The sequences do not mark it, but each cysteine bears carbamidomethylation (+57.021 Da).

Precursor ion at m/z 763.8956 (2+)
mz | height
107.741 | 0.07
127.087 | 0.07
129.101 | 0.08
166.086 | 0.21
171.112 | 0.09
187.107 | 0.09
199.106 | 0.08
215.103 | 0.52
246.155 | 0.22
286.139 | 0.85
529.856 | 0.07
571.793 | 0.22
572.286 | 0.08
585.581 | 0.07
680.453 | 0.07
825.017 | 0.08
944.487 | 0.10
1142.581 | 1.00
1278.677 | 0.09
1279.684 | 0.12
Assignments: 246.155 = y2 +AR, 944.487 = y9, 1142.581 = y11 +PT, 571.793 = y11^2, 215.103 = b2 +DV, 286.139 = b3 +A, 187.107 = a2, 171.112 = internal VA, 199.106 = internal PT
Call: DVAVPTGPQTTVDAR
Estimated confidence: very likely, 90%
Next best: none
Precursor error: +2.0 ppm
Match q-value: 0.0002
Protein match: Fatty acid synthase subunit alpha (ASPBRDRAFT_205359, A0A1L9UUG5)
Location: 488-502
Observed mass: 1525.777 Da
Order taken from the database: D1-V2, P5-T6, G7-D13, A14-R15

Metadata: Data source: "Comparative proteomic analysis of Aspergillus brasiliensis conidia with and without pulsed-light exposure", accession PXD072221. Derived from Aspergillus brasiliensis CBS 101740. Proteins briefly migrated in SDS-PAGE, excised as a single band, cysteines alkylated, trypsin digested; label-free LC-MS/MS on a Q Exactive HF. The sample: strain: CBS 101740; material: conidia; treatment: untreated control; dose: 0 J/cm2. The proteins underwent trypsin digestion. Run on Q Exactive HF.